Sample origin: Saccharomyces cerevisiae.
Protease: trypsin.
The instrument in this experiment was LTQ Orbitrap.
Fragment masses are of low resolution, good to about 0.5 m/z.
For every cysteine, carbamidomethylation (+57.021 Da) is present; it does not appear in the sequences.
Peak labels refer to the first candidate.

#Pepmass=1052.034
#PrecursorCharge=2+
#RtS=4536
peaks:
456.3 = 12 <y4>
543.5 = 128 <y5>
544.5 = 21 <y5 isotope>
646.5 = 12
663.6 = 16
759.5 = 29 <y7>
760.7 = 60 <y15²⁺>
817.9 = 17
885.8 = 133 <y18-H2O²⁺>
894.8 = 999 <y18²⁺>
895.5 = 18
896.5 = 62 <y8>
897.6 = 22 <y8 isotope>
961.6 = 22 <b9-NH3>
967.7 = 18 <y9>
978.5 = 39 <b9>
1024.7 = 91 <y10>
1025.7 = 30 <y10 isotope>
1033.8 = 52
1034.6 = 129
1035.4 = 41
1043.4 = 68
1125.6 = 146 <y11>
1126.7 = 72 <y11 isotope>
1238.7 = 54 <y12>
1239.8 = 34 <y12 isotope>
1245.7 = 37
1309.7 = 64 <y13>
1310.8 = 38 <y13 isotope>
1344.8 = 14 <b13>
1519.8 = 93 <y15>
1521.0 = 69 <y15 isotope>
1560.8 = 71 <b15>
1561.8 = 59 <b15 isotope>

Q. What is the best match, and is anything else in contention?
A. WEPGNPIAITGAHTDSPALR
Confidence in the match: confident, 99%

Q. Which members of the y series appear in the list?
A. y4, y5, y7, y8, y9, y10, y11, y12, y13, y15 and y18.

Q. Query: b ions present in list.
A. b9, b13 and b15.